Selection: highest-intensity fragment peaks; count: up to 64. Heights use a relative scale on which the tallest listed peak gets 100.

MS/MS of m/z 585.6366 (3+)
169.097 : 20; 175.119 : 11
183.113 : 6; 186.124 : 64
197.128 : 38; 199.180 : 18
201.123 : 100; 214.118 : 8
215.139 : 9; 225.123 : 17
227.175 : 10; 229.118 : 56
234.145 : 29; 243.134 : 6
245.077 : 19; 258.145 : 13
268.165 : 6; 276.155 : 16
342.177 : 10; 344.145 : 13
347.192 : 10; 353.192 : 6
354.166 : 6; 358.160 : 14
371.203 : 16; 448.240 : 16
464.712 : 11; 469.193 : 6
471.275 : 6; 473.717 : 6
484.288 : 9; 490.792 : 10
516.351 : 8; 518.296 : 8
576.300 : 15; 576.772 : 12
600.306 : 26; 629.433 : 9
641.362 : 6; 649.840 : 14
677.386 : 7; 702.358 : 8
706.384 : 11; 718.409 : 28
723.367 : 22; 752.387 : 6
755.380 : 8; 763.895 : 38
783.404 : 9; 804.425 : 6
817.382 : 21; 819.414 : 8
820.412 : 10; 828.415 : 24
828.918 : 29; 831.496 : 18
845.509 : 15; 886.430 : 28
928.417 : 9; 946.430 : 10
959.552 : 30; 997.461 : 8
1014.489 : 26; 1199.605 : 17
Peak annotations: 276.155 = y2 +EK, 347.192 = y3 +A, 448.240 = y4 +T, 576.300 = y5 +Q, 723.367 = y6 +F, 886.430 = y7 +Y, 1014.489 = y8 +Q, 1199.605 = y9 +K(+57.02), 600.306 = y9²⁺, 649.840 = y10²⁺ +V, 706.384 = y11²⁺ +L, 763.895 = y12²⁺ +D, 828.415 = y13²⁺ +E, 229.118 = b2 +VE, 344.145 = b3 +D, 258.145 = y2-H2O, 997.461 = y8-NH3, 755.380 = y12-NH3²⁺, 819.414 = y13-H2O²⁺, 201.123 = a2, 245.077 = internal-ED, 358.160 = internal-EDL, 828.918 = y13²⁺ 13C
Rank 1: VEDLVK(+57.02)QYFQTAEK [probable, 90%]
Calculated mass: 1753.8887 Da | Error: -0.4 ppm | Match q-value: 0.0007 | Protein: Double-strand break repair protein MRE11 (MRE11, P49959) | Position in protein: 429-442 | Measured neutral mass: 1753.888 Da

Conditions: The sample derives from Homo sapiens. Recorded for this sample: material: purified recombinant MRN complex with ATM and DNA; strain: Expi293F (expression host); treatment: BS3 crosslinking with 80 bp dsDNA, ATP and ATM; extract: in-gel trypsin digest. The proteins were cleaved with trypsin. Spectra from Orbitrap Exploris 480. Processing: isotope clusters collapsed and converted to charge 1; other peaks left as measured.